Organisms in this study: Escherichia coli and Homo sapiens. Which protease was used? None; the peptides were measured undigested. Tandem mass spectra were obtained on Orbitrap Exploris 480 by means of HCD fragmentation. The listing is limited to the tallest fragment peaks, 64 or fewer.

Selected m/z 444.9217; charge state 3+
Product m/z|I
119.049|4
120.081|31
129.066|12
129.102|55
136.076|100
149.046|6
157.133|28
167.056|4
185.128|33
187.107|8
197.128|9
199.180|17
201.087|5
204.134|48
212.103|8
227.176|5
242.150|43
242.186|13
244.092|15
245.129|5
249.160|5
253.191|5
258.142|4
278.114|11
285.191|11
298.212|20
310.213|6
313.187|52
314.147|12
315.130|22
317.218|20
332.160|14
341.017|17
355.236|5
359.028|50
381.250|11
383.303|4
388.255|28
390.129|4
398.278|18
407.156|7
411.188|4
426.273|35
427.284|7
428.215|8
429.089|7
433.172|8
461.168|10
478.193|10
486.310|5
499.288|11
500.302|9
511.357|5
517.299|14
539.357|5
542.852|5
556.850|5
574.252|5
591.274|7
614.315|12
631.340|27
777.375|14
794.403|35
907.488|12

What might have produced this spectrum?
1. GALALIYNEALKG (prob. 0.99)

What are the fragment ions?
y2 at 204.134 | y3 at 317.218 | y4 at 388.255 | y5 at 517.299 | y6 at 631.340 | y7 at 794.403 | y8 at 907.488 | b2 at 129.066 | b3 at 242.150 | b4 at 313.187 | b5 at 426.273 | b6 at 539.357 | y2-NH3 at 187.107 | y5-H2O at 499.288 | y6-NH3 at 614.315 | y7-NH3 at 777.375 | a4 at 285.191 | a5 at 398.278 | a6 at 511.357 | internal AL-CO at 157.133 | internal AL at 185.128 | internal LI-CO at 199.180 | internal EA at 201.087 | internal LI at 227.176 | internal LK at 242.186 | internal NE at 244.092 | internal YN at 278.114 | internal LAL at 298.212 | internal NEA at 315.130 | internal YNE at 407.156 | internal NEAL at 428.215 | internal YNEA at 478.193 | imm Y at 136.076